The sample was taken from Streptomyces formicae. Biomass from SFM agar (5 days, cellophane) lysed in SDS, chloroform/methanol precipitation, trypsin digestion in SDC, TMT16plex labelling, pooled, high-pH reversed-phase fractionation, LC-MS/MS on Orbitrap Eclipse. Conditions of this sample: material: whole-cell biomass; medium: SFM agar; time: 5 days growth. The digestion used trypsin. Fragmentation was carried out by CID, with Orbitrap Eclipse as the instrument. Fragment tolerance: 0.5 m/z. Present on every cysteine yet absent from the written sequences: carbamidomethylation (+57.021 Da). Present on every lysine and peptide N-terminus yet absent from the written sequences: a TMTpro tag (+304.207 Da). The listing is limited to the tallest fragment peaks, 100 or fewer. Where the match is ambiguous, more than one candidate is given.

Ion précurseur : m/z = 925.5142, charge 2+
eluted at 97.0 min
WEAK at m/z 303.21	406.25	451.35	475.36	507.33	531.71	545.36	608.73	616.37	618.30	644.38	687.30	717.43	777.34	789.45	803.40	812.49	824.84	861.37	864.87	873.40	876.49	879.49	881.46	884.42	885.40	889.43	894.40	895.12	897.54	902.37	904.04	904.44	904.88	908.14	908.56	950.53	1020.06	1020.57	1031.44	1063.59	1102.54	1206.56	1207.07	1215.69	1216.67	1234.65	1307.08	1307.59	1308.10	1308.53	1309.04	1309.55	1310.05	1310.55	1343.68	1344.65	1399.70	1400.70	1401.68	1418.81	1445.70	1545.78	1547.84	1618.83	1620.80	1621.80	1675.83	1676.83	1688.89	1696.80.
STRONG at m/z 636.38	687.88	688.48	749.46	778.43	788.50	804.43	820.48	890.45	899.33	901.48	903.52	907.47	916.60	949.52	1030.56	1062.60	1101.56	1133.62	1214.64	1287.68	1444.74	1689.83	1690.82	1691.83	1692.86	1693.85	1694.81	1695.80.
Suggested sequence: TTELAELATALEAGR
Probability: 0.99
Modifications: only the fixed ones
Elemental formula: C73[13C]7H137N19[15N]2O28
Error: +1.1 ppm
Matched intensity: 39%
Species: Streptomyces formicae
Neutral mass: 1849.014 Da
Fragment matches: 1444.74 [y14]; 1214.64 [y12]; 901.48 [y9]; 949.52 [b6]; 1101.56 [y11]; 820.48 [b5]; 636.38 [b3]; 749.46 [b4]; 1133.62 [b8]; 1062.60 [b7]; 788.50 [y8]; 1030.56 [y10]; 916.60 [prec-H2O++]; 1287.68 [b10-H2O]; 1343.68 [y13]; 717.43 [y7]; 1400.70 [b11-H2O]; 1445.70 [y14 13C]; 1547.84 [b12]; 406.25 [b1]; 1215.69 [y12 13C]; 616.37 [y6]; 1234.65 [b9]; 1418.81 [b11]; 1102.54 [y11 13C]; 451.35 [y9++]; 950.53 [b6 13C]; 1401.68 [b11-H2O 13C]; 545.36 [y5]; 507.33 [b2]; 1675.83 [b14]; 1618.83 [b13]; 1063.59 [b7 13C]; 1344.65 [y13 13C]; 303.21 [y3]; 618.30 [b3-H2O]; 1031.44 [y10 13C]; 789.45 [y8 13C]; 884.42 [y9-NH3]; 902.37 [y9 13C]; 1676.83 [b14 13C]